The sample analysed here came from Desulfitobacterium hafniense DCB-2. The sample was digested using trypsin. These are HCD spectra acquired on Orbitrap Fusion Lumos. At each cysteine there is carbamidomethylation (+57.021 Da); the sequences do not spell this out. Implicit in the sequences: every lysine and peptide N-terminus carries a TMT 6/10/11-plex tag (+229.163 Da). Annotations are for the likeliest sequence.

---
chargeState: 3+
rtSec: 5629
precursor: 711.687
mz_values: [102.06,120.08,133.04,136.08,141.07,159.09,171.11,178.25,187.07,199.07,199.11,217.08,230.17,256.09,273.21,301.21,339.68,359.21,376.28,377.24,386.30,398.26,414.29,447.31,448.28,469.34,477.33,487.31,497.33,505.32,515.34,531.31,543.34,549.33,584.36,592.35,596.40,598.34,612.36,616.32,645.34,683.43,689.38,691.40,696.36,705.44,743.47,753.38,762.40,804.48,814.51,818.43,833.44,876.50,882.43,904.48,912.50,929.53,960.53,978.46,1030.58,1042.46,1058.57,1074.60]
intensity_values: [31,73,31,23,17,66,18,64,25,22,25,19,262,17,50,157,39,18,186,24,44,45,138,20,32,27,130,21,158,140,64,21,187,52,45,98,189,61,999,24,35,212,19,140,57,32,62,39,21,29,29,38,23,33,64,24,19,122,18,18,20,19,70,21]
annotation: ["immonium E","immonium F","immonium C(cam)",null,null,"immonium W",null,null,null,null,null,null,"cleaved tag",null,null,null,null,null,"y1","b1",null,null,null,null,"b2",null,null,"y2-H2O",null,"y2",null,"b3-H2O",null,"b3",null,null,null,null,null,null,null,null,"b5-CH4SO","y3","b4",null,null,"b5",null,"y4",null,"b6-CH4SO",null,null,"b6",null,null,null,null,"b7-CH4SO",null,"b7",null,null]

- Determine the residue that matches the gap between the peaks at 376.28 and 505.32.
  The residue mass of glutamate (E) is 129.04, which matches the gap of 129.04.

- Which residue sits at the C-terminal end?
  Lysine, written K.

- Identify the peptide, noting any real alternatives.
  FATM[+15.9949]GECASELWEK (0.99)